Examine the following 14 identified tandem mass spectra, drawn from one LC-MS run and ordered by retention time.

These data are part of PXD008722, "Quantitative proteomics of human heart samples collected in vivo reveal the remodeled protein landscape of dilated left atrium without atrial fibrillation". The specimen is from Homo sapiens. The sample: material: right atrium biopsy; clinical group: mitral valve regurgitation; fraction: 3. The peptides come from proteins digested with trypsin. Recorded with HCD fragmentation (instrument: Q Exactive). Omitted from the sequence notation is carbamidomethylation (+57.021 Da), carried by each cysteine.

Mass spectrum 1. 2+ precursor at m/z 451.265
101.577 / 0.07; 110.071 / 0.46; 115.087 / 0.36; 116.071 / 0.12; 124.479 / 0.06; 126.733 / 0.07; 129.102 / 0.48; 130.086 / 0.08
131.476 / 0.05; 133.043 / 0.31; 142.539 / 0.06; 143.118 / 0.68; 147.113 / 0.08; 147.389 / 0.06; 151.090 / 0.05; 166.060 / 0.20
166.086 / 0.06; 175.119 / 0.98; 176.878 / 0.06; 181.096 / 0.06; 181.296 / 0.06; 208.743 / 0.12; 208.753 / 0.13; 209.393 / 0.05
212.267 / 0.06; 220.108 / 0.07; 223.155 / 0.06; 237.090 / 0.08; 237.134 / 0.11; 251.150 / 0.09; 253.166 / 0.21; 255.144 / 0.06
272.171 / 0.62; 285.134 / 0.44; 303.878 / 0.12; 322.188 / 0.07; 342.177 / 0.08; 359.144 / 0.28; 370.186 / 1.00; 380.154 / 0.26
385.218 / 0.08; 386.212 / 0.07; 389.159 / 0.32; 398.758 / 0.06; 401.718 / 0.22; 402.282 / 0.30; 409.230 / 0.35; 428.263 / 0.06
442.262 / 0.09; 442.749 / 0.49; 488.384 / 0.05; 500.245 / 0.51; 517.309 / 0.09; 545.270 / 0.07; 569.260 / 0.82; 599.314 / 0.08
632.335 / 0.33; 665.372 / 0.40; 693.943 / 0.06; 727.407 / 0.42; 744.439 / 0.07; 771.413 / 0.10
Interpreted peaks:
y(1)	175.12
b(2)-NH3	253.17
b(3)	385.22
y(6)-NH3²⁺	386.21
y(3)	402.28
p-H2O²⁺	442.26
p-NH3²⁺	442.75
b(4)	500.25
y(4)	517.31
b(5)	599.31
y(5)	632.34
b(6)	727.41
y(6)-NH3	771.41
ID: IRDDVKR
Probability correct: 95%
Alternatives: none

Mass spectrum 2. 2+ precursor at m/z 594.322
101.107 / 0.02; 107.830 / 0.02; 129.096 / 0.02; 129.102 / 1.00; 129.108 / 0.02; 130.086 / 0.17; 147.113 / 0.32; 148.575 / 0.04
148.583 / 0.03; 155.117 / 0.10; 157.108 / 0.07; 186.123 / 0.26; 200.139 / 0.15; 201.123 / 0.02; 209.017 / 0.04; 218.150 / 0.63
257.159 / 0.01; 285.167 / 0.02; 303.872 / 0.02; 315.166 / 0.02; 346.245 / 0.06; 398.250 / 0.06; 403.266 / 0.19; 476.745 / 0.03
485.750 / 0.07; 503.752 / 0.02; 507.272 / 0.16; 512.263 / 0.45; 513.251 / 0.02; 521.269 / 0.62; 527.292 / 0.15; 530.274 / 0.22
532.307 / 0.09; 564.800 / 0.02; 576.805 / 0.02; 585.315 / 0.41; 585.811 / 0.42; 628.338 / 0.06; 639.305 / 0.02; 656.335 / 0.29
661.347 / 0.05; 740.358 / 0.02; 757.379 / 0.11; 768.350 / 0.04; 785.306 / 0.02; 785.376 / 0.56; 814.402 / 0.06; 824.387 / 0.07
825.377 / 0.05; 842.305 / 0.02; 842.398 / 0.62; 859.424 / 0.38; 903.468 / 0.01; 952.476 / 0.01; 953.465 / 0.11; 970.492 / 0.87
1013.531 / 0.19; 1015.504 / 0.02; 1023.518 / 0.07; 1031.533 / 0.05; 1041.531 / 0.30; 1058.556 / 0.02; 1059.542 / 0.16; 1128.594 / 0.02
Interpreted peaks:
immonium K	101.11
y(1)-H2O	129.10
y(1)-NH3	130.09
y(1)	147.11
int. GK	186.12
y(2)-H2O	200.14
y(2)-NH3	201.12
y(2)	218.15
int. GKA	257.16
b(2)	285.17
int. EGK	315.17
y(3)	346.25
b(3)	398.25
y(4)	403.27
b(8)-H2O²⁺	476.75
b(8)²⁺	485.75
b(9)-H2O²⁺	512.26
b(9)²⁺	521.27
b(4)	527.29
y(5)	532.31
p-H2O²⁺	585.32
p-NH3²⁺	585.81
a(5)	628.34
b(5)-NH3	639.31
b(5)	656.34
y(6)	661.35
a(6)	757.38
b(6)-NH3	768.35
b(6)	785.38
a(7)	814.40
b(7)-H2O	824.39
b(7)-NH3	825.38
b(7)	842.40
y(8)	903.47
b(8)-H2O	952.48
b(8)-NH3	953.47
b(8)	970.49
y(9)-H2O	1013.53
b(9)-H2O	1023.52
y(9)	1031.53
b(9)	1041.53
ID: RQLEEEGKAK
Probability correct: 99%
Alternatives: none

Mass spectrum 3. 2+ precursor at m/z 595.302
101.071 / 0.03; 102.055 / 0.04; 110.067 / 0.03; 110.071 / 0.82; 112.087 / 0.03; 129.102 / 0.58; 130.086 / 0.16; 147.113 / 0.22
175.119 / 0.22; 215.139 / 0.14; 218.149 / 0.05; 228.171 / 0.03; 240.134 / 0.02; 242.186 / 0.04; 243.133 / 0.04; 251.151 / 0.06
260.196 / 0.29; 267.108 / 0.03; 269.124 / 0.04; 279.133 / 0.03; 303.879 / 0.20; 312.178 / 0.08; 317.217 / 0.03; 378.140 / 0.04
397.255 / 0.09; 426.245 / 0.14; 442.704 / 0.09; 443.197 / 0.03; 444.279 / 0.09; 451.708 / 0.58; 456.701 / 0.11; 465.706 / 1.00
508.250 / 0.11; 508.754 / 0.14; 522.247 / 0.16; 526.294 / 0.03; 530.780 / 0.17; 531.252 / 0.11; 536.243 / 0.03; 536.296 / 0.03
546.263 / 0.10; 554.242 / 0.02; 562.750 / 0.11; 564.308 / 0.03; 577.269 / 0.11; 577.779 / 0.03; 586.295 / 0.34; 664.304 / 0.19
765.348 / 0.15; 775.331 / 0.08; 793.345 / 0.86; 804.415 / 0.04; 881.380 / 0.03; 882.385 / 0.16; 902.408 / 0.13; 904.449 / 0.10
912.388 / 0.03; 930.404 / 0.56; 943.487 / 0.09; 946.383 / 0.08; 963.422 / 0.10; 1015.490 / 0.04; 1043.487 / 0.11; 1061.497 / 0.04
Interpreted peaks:
immonium Q	101.07
a(1)	102.06
immonium H	110.07
immonium R-NH3	112.09
y(1)-H2O	129.10
y(1)-NH3	130.09
y(1)	147.11
y(2)-H2O	242.19
int. HL	251.15
y(2)	260.20
int. EH	267.11
b(2)-NH3	269.12
y(3)	397.26
b(7)-H2O²⁺	456.70
b(7)²⁺	465.71
a(4)	508.25
b(8)²⁺	522.25
y(4)	526.29
y(8)²⁺	530.78
b(4)	536.24
p-H2O²⁺	586.30
b(5)	664.30
a(6)	765.35
b(6)-H2O	775.33
b(6)	793.35
a(7)	902.41
y(7)	904.45
b(7)-H2O	912.39
b(7)	930.40
a(8)	1015.49
b(8)	1043.49
ID: ERSYQEHLK
Probability correct: 99%
Alternatives: none

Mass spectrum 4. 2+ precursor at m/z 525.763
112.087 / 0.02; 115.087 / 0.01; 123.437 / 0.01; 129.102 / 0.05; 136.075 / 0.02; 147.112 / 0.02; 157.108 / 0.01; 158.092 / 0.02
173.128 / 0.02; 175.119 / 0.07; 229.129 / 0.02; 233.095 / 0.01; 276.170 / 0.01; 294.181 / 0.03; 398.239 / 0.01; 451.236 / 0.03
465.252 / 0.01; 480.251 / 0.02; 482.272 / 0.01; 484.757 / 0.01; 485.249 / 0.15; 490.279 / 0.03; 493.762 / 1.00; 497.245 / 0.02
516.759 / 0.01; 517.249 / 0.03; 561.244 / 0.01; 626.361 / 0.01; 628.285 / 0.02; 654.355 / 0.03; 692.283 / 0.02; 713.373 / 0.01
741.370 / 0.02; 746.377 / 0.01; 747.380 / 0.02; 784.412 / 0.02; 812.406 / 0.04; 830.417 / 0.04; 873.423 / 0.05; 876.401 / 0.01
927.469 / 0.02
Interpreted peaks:
immonium R-NH3	112.09
y(1)-H2O	157.11
y(1)-NH3	158.09
y(1)	175.12
y(2)-NH3	229.13
y(4)	490.28
p-CH4SO²⁺	493.76
b(4)-CH4SO	497.25
p-H2O²⁺	516.76
p-NH3²⁺	517.25
b(4)	561.24
b(5)-CH4SO	628.29
b(5)	692.28
b(6)-CH4SO	741.37
y(6)	747.38
b(7)-CH4SO	812.41
y(7)-CH4SO	830.42
b(7)	876.40
ID: RM[+15.9949]QEMIAR
Probability correct: 90%
Alternatives: none

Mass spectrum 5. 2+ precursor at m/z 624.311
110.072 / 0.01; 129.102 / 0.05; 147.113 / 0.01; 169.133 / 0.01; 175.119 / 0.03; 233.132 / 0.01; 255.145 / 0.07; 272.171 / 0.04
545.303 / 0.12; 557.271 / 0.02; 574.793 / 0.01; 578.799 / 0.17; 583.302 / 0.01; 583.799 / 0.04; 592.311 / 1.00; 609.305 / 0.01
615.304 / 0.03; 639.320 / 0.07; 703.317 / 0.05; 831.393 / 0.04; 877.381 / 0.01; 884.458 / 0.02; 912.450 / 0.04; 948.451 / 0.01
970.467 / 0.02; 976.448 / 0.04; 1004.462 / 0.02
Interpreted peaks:
y(1)	175.12
a(2)	233.13
y(2)-NH3	255.15
y(2)	272.17
y(5)	545.30
p-CH4SO²⁺	592.31
p-H2O²⁺	615.30
b(6)-CH4SO	639.32
b(6)	703.32
y(8)	831.39
b(8)	877.38
b(9)-CH4SO	912.45
a(9)	948.45
y(9)-NH3	970.47
b(9)	976.45
ID: M[+15.9949]LRGNDSSVPR
Probability correct: 99%
Alternatives: none

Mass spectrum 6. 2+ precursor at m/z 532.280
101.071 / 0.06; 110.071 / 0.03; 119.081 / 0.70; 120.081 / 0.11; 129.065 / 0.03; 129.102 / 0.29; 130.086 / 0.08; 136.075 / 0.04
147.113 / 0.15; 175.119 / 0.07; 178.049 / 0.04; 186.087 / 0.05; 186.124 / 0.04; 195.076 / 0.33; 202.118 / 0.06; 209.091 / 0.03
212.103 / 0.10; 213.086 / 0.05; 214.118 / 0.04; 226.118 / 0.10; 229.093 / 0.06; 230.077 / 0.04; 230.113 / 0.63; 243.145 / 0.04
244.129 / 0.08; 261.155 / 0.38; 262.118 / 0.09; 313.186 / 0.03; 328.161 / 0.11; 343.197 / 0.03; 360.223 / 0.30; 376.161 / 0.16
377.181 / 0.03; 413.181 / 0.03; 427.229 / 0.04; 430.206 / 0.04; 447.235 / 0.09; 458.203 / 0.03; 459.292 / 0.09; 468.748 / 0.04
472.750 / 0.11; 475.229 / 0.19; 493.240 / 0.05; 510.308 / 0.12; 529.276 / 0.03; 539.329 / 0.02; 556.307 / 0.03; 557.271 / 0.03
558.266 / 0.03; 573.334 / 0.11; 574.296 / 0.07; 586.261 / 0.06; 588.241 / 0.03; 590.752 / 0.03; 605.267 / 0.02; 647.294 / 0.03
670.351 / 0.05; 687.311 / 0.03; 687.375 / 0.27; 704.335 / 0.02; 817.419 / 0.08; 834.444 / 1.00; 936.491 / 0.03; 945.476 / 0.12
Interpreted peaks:
immonium Q	101.07
immonium F	120.08
y(1)-H2O	129.10
y(1)-NH3	130.09
y(1)	147.11
int. NV-CO	186.12
a(2)	202.12
b(2)-H2O	212.10
b(2)-NH3	213.09
int. NV	214.12
int. NN	229.09
b(2)	230.11
y(2)-H2O	243.15
y(2)-NH3	244.13
y(2)	261.16
int. FN	262.12
int. NVV	313.19
int. NNV	328.16
y(3)-NH3	343.20
y(3)	360.22
int. FNN	376.16
b(3)	377.18
int. NNVV	427.23
y(4)	459.29
int. FNNV	475.23
y(5)-NH3	556.31
y(5)	573.33
b(5)-NH3	588.24
b(5)	605.27
y(6)-NH3	670.35
b(6)-NH3	687.31
y(6)	687.38
b(6)	704.34
y(7)-NH3	817.42
y(7)	834.44
y(8)-NH3	945.48
ID: TQFNNVVNK
Probability correct: 99%
Alternatives: none

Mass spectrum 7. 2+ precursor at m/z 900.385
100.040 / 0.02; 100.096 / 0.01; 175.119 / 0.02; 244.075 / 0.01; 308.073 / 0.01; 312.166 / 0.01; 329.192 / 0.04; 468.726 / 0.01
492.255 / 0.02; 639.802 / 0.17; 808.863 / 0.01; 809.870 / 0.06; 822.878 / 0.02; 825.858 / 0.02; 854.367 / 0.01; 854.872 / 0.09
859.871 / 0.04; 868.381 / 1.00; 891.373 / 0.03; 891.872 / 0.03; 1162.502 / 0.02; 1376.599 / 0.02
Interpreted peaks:
y(1)	175.12
b(2)-CH4SO	244.08
b(2)	308.07
y(3)-NH3	312.17
y(3)	329.19
y(7)²⁺	468.73
y(4)	492.26
y(10)²⁺	639.80
p-CH4SO²⁺	868.38
p-H2O²⁺	891.37
p-NH3²⁺	891.87
y(9)-NH3	1162.50
y(11)-NH3	1376.60
ID: M[+15.9949]CVDVNECQRYPGR
Probability correct: 90%
Alternatives: none

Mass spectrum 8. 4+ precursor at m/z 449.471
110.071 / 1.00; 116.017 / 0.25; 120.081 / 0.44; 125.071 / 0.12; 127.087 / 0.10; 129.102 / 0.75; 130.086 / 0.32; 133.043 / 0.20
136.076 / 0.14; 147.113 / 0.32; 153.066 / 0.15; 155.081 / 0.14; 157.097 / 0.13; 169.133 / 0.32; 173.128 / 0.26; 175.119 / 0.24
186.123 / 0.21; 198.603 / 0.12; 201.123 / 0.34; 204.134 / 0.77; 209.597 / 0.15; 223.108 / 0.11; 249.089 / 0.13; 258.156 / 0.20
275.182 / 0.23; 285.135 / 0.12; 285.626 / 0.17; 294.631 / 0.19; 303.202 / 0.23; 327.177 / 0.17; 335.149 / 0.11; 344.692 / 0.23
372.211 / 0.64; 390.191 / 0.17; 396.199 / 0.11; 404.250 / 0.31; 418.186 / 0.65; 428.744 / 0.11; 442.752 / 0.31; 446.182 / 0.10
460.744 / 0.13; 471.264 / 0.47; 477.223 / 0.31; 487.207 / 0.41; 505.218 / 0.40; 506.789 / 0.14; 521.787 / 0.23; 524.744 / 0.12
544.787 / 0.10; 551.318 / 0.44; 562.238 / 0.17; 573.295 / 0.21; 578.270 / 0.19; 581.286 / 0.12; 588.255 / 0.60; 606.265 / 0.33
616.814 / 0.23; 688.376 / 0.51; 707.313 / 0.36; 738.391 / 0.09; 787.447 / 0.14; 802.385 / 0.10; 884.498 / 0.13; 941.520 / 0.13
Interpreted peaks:
immonium H	110.07
immonium F	120.08
int. GP-CO	127.09
y(1)-H2O	129.10
y(1)-NH3	130.09
immonium C(cam)	133.04
y(1)	147.11
int. GP	155.08
int. VG	157.10
int. TV-CO	173.13
y(2)-H2O	186.12
int. TV	201.12
y(2)	204.13
b(3)²⁺	209.60
int. TM[+15.9949]	249.09
b(2)	258.16
int. HF	285.14
b(5)-H2O²⁺	294.63
y(3)	303.20
y(6)²⁺	344.69
a(3)	390.19
y(4)	404.25
b(3)	418.19
y(8)²⁺	442.75
y(9)²⁺	471.26
a(4)	477.22
b(4)-H2O	487.21
b(4)	505.22
y(10)²⁺	521.79
y(5)	551.32
a(5)	578.27
b(5)-H2O	588.26
b(5)	606.27
y(6)	688.38
y(7)	787.45
y(8)	884.50
y(9)	941.52
ID: RTCSTM[+15.9949]TGPVHFTVGK
Probability correct: 99%
Alternatives: none

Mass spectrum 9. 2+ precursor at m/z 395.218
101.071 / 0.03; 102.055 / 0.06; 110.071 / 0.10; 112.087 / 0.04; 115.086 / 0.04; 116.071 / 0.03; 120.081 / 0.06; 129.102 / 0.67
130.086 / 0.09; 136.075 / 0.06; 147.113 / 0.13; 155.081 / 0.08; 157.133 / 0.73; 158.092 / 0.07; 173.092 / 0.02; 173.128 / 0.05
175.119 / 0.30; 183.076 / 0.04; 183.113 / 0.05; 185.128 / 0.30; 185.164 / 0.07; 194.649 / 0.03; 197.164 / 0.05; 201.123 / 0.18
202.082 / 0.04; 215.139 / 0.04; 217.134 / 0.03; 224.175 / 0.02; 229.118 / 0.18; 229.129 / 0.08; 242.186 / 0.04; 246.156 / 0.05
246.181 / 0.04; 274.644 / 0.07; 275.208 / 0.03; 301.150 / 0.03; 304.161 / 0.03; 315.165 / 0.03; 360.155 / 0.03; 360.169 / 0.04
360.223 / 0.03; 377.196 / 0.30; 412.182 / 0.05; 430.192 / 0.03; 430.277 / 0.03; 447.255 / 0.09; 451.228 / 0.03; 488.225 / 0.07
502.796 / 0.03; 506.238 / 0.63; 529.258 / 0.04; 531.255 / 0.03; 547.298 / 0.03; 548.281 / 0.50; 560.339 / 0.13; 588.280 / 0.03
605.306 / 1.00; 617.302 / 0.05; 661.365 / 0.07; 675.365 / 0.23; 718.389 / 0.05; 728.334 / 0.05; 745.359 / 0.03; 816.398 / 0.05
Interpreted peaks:
immonium E	102.06
immonium R-NH3	112.09
a(2)	157.13
y(1)-NH3	158.09
y(1)	175.12
b(2)	185.13
int. VE-CO	201.12
int. VE	229.12
y(2)-NH3	229.13
y(2)	246.16
int. VEM	360.16
y(3)-NH3	360.17
y(3)	377.20
y(4)-H2O	488.23
y(4)	506.24
y(5)-NH3	588.28
y(5)	605.31
y(6)	718.39
ID: ALVEMAR
Probability correct: 99%
Alternatives: none

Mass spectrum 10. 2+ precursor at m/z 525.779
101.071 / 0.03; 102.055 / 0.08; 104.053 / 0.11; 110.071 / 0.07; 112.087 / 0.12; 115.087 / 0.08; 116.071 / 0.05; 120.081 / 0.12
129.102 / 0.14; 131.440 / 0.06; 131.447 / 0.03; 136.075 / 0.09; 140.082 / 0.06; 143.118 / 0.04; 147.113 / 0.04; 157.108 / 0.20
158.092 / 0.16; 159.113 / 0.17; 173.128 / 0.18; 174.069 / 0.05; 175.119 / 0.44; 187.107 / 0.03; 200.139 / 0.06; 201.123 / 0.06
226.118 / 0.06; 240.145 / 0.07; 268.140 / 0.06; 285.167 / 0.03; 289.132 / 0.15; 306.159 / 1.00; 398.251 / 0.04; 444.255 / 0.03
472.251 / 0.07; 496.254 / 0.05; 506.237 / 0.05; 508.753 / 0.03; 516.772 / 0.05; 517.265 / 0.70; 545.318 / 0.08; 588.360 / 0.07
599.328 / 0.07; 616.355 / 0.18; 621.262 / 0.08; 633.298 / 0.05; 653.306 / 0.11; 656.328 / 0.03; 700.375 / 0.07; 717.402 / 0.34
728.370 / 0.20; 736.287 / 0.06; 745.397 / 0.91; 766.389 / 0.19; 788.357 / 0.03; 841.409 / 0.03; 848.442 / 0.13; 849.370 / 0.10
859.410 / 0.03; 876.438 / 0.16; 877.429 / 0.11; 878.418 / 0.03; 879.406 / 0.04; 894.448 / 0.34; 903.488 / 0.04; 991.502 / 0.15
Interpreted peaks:
immonium Q	101.07
immonium E	102.06
immonium M	104.05
immonium R-NH3	112.09
immonium F	120.08
y(1)-H2O	157.11
y(1)-NH3	158.09
y(1)	175.12
b(2)-NH3	268.14
b(2)	285.17
y(2)-NH3	289.13
y(2)	306.16
b(3)	398.25
y(4)	506.24
p-H2O²⁺	516.77
p-NH3²⁺	517.27
b(4)	545.32
a(5)	588.36
b(5)-NH3	599.33
b(5)	616.36
y(5)	653.31
a(6)	717.40
b(6)-NH3	728.37
b(6)	745.40
y(6)	766.39
a(7)	848.44
b(7)-NH3	859.41
b(7)	876.44
y(7)-NH3	877.43
y(7)	894.45
ID: RQLFAEMR
Probability correct: 99%
Alternatives: none

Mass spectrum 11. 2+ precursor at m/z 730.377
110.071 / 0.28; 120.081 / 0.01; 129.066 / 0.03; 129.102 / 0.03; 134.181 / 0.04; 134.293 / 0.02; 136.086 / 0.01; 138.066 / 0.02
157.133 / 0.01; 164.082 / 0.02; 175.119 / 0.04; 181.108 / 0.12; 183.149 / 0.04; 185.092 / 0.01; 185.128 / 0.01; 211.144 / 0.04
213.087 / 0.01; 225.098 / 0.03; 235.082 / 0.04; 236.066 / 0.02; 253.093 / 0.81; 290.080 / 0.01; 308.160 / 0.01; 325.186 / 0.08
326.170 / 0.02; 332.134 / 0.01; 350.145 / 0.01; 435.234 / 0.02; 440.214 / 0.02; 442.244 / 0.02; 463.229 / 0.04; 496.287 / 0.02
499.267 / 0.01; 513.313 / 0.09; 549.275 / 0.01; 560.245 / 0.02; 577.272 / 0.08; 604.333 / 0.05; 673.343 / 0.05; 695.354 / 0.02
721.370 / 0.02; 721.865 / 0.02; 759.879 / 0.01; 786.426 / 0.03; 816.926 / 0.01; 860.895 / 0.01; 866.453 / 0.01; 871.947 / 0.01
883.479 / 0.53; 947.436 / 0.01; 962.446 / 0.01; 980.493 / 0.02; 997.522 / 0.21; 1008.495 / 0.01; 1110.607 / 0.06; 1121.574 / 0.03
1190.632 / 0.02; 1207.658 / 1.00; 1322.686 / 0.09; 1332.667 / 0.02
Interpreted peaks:
immonium H	110.07
int. GA	129.07
int. AI-CO	157.13
y(1)	175.12
int. PL-CO	183.15
int. DP-CO	185.09
int. AI	185.13
int. PL	211.14
int. DP	213.09
a(2)	225.10
b(2)-H2O	235.08
b(2)	253.09
int. PLN	325.19
int. DPL	326.17
b(3)-H2O	332.13
b(3)	350.15
a(4)	435.23
int. DPLN	440.21
y(8)²⁺	442.24
b(4)	463.23
y(5)-NH3	496.29
y(9)²⁺	499.27
y(5)	513.31
a(5)	549.28
b(5)-NH3	560.25
b(5)	577.27
y(11)²⁺	604.33
y(6)	673.34
int. PLNPLC	695.35
p-H2O²⁺	721.37
p-NH3²⁺	721.87
y(7)	786.43
y(8)-NH3	866.45
y(8)	883.48
b(8)	947.44
y(9)-NH3	980.49
y(9)	997.52
y(10)	1110.61
y(11)-NH3	1190.63
y(11)	1207.66
y(12)	1322.69
ID: HDPLNPLCPGAIR
Probability correct: 99%
Alternatives: none

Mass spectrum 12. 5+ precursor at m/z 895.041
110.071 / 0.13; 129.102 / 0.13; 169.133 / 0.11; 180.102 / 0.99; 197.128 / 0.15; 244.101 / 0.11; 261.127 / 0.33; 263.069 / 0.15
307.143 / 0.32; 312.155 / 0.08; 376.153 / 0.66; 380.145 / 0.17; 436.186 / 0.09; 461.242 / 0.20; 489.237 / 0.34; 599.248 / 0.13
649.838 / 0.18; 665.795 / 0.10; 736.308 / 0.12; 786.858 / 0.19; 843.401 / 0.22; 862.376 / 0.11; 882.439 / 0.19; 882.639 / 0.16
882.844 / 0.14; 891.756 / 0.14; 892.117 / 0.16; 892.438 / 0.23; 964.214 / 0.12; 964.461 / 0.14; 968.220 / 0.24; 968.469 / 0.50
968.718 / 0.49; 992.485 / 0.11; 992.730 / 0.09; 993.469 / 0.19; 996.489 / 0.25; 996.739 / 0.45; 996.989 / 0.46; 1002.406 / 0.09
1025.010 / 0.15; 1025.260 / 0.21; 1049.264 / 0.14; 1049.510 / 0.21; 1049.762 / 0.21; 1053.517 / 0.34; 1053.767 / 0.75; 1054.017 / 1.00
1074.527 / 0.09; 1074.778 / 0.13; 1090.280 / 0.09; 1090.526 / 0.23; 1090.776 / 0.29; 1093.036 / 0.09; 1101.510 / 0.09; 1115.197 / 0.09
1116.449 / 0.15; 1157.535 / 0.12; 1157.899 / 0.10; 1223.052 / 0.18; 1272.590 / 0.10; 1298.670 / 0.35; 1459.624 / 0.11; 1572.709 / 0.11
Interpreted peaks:
immonium H	110.07
y(1)-H2O	129.10
b(2)-CH4SO	197.13
b(2)	261.13
y(2)	307.14
b(3)-CH4SO	312.16
b(3)	376.15
y(3)	436.19
a(4)	461.24
b(4)	489.24
y(4)	599.25
y(10)²⁺	665.80
y(5)	736.31
y(12)²⁺	786.86
y(13)²⁺	843.40
y(25)³⁺	993.47
y(7)	1002.41
y(18)²⁺	1101.51
y(8)	1116.45
y(20)²⁺	1223.05
y(21)²⁺	1272.59
y(11)	1459.62
y(12)	1572.71
ID: IM[+15.9949]DLLGDQVKLNHPVTHVDQSSDNIIIETLNHEHYECK
Probability correct: 90%
Alternatives: none

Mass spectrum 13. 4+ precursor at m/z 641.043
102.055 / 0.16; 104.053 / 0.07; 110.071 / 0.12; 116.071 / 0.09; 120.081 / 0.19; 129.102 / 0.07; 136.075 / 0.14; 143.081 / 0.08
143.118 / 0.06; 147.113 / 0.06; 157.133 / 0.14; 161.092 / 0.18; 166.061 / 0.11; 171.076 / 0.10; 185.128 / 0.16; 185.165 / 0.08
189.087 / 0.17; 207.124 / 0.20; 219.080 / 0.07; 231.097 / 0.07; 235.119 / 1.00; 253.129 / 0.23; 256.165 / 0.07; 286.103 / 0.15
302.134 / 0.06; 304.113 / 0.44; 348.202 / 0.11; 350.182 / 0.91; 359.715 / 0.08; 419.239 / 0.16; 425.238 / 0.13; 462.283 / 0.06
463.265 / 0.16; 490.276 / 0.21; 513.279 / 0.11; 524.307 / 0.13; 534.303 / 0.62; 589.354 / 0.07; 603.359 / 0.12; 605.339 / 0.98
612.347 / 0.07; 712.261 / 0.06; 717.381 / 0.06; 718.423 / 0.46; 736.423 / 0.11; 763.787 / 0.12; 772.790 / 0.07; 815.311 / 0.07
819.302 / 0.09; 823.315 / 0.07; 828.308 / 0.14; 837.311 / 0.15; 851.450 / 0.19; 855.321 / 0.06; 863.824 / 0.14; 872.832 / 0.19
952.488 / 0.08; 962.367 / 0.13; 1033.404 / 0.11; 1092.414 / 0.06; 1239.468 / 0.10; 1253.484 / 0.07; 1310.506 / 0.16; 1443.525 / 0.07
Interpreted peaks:
immonium E	102.06
immonium M	104.05
immonium H	110.07
y(1)	116.07
immonium F	120.08
immonium Y	136.08
int. AA	143.08
int. IA-CO	157.13
a(2)	161.09
b(2)-H2O	171.08
int. IA	185.13
b(2)	189.09
int. TE	231.10
y(2)-H2O	235.12
y(2)	253.13
int. IAA	256.17
b(3)-H2O	286.10
int. TEA	302.13
b(3)	304.11
int. LPH	348.20
y(3)	350.18
y(7)²⁺	359.72
int. ALPH	419.24
y(4)	463.27
y(5)	534.30
y(6)	605.34
b(7)	712.26
y(7)	718.42
b(14)-H2O²⁺	763.79
b(14)²⁺	772.79
b(15)-H2O²⁺	828.31
b(15)²⁺	837.31
b(16)-H2O²⁺	863.82
b(16)²⁺	872.83
b(13)	1443.53
ID: TSDMGGYATCHDFTEAVIAALPHP
Probability correct: 99%
Alternatives: none

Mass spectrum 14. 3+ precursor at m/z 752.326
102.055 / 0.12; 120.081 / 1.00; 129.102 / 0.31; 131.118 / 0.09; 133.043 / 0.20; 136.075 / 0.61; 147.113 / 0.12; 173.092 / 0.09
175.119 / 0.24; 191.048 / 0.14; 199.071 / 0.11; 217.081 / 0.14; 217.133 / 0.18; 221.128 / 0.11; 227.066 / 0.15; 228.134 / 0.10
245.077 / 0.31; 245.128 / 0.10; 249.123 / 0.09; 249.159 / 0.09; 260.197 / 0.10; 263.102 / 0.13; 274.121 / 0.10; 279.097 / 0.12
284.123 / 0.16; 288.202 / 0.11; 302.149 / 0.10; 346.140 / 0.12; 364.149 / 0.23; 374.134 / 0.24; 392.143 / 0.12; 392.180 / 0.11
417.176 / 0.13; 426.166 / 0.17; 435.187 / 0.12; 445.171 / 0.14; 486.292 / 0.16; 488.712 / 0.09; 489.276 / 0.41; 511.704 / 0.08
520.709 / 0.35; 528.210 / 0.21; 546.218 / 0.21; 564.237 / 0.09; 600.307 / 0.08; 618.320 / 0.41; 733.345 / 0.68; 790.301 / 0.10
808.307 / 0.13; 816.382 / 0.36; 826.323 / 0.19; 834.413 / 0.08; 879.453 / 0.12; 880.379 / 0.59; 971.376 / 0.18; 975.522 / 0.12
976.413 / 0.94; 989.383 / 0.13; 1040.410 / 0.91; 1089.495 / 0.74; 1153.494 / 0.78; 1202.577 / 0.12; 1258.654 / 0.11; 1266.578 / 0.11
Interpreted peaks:
a(1)	102.06
immonium F	120.08
immonium C(cam)	133.04
immonium Y	136.08
int. AT	173.09
y(1)	175.12
a(2)	217.08
int. TF-CO	221.13
b(2)-H2O	227.07
int. NL	228.13
b(2)	245.08
int. TF	249.12
int. DF	263.10
int. LC	274.12
int. DY	279.10
y(2)	288.20
a(3)	364.15
b(3)-H2O	374.13
b(3)	392.14
int. DYI	392.18
int. FDY	426.17
int. DFAT	435.19
b(4)-H2O	445.17
y(8)-CH4SO²⁺	488.71
y(4)	489.28
y(8)-H2O²⁺	511.70
y(8)²⁺	520.71
b(5)-H2O	546.22
y(5)-H2O	600.31
y(5)	618.32
y(6)	733.35
b(7)-H2O	808.31
y(7)-CH4SO	816.38
b(7)	826.32
y(7)	880.38
b(8)-H2O	971.38
y(8)-CH4SO	976.41
b(8)	989.38
y(8)	1040.41
y(9)-CH4SO	1089.50
y(9)	1153.49
y(10)-CH4SO	1202.58
y(10)	1266.58
ID: EDFATFDYILCM[+15.9949]DESNLR
Probability correct: 99%
Alternatives: none